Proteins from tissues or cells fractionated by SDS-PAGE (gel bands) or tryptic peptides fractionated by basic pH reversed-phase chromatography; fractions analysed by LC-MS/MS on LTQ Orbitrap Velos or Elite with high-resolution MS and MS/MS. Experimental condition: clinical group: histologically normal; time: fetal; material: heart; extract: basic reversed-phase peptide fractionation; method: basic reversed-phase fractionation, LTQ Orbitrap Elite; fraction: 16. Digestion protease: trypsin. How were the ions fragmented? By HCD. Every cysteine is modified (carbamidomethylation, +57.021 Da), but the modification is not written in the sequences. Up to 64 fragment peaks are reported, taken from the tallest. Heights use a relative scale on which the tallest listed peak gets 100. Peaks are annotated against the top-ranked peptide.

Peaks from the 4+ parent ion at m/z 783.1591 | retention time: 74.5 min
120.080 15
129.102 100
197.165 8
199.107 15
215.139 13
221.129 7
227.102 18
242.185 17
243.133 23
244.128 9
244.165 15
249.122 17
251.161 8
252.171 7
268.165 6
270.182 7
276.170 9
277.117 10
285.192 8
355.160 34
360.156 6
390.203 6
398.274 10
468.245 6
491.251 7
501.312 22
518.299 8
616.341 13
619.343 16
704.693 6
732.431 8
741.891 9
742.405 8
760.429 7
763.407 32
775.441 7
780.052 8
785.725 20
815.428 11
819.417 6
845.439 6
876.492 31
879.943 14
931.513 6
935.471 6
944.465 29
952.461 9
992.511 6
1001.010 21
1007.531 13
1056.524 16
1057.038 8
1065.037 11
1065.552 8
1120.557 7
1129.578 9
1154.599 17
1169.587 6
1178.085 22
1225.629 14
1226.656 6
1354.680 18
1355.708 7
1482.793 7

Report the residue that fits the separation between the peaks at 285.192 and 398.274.
Peak-to-peak difference 113.082; matches leucine or isoleucine (L/I), residue mass 113.084.

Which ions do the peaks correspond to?
244.165 [y2], 501.312 [y4], 251.161 [y4++], 616.341 [y5], 763.407 [y6], 876.492 [y7], 1007.531 [y8], 1154.599 [y9], 1225.629 [y10], 1354.680 [y11], 741.891 [y12++], 815.428 [y13++], 879.943 [y14++], 944.465 [y15++], 1001.010 [y16++], 1065.037 [y17++], 1178.085 [y19++], 785.725 [y19+++], 819.417 [y20+++], 285.192 [b2], 398.274 [b3], 775.441 [b6], 1129.578 [b9], 935.471 [y15-H2O++], 1056.524 [y17-NH3++], 1120.557 [y18-H2O++], 268.165 [b2-NH3], 129.102 [a1], 199.107 [TP internal], 215.139 [IE-CO internal], 221.129 [FT-CO internal], 227.102 [PE internal], 242.185 [KI internal], 243.133 [IE internal], 249.122 [FT internal], 276.170 [FK internal], 277.117 [EF internal], 355.160 [PEQ internal], 390.203 [IEF internal], 468.245 [PEQI internal], 491.251 [IEFT internal], 518.299 [KIEF internal], 120.080 [imm F]

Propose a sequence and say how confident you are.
{"[+43.0058]-IKIEFTPEQIEEFKEAFMLFDRTPK": 0.99}

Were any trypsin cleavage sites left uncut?
3 found, after K2, K14 and R22.

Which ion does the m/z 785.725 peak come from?
m/z 785.725: y19+++, the last 19 residues (PEQIEEFKEAFMLFDRTPK), charge 3+.